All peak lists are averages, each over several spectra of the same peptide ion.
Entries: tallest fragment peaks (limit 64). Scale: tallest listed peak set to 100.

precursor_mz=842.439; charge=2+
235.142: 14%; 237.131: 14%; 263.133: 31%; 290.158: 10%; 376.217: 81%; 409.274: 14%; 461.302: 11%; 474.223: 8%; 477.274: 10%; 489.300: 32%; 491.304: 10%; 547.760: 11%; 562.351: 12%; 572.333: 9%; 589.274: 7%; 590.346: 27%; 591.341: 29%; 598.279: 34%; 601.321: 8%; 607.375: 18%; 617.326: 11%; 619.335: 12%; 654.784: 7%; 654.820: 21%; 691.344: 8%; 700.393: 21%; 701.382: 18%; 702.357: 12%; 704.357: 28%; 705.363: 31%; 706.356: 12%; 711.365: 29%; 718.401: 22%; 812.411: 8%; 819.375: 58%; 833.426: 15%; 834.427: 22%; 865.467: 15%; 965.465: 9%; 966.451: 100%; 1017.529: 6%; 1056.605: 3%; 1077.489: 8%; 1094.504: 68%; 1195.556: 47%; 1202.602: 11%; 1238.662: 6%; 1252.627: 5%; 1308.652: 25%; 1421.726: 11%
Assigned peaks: 617.326: y5 | 704.357: y6 +S | 819.375: y7 +N[Deamidated] | 966.451: y8 +F | 1094.504: y9 +Q | 547.760: y9 2+ | 598.279: y10 2+ +T | 654.820: y11 2+ +L | 1421.726: y12 +I | 711.365: y12 2+ | 263.133: b2 +VY | 376.217: b3 +I | 489.300: b4 +L | 590.346: b5 +T | 718.401: b6 +Q | 865.467: b7 +F | 1077.489: y9-NH3 | 589.274: y10-H2O 2+ | 702.357: y12-H2O 2+ | 572.333: b5-H2O | 700.393: b6-H2O | 701.382: b6-NH3 | 235.142: a2 | 461.302: a4 | 562.351: a5 | 833.426: p-H2O 2+
Likeliest peptide: VYILTQFN[Deamidated]SQSLNR, probability 0.95
Modifications: deamidation on N8; Formula: C75H118N20O24; Theoretical neutral mass: 1682.8628 Da; Order taken from the database: V1-Y2, Q10-R14

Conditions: Taxon: Zea mays. Ions fragmented via CID.